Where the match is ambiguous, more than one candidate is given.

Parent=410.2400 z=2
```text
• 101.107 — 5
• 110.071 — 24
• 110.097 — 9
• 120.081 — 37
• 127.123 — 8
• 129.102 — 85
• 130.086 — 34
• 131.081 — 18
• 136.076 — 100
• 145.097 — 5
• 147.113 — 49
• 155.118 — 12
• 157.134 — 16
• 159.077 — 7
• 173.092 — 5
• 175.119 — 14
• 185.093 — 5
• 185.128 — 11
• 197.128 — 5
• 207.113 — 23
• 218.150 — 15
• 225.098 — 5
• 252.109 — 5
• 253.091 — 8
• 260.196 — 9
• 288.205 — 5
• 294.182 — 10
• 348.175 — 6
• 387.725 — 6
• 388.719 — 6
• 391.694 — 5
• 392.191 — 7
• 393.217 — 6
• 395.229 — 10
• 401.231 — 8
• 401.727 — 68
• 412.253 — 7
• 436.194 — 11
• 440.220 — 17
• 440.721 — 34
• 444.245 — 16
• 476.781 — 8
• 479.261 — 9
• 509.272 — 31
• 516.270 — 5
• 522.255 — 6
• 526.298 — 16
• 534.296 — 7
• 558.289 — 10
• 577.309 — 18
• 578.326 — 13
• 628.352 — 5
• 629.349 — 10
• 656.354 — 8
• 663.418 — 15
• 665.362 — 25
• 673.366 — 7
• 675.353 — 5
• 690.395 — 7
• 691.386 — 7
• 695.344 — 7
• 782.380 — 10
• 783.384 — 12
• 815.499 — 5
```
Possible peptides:
* (+26)-KSVANFK - 90%
Mods: an acetaldehyde adduct on the N-terminus | Calculated monoisotopic mass: 818.4650 Da | Share of listed intensity explained: 44% | Bond coverage: 6 of 6 | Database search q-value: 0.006 | Protein: Large ribosomal subunit protein uL5 (rplE, B2UQM3) | Protein's organism: Akkermansia muciniphila | Neutral mass: 818.465 Da | Stretches of unproven order: none
Peak assignments:
147.11: y1
294.18: y2
479.26: y4
578.33: y5
665.36: y6
155.12: b1
412.25: b4
526.30: b5
673.37: b6
129.10: y1-18
130.09: y1-17
395.23: b4-17
509.27: b5-17
127.12: a1
401.23: prec-18^2
401.73: prec-17^2
101.11: immonium K
120.08: immonium F

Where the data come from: The origin of the sample is Akkermansia muciniphila ATCC BAA-835. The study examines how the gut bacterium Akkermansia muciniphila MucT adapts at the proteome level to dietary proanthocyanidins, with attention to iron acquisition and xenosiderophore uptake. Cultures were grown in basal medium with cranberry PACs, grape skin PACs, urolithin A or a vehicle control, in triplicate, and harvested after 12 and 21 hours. The sample: strain: MucT (ATCC BAA-835); material: cells; medium: basal medium; treatment: vehicle control; time: 21 h. The peptides result from digestion with trypsin. Precursors were fragmented using HCD; instrument: Orbitrap Exploris 480.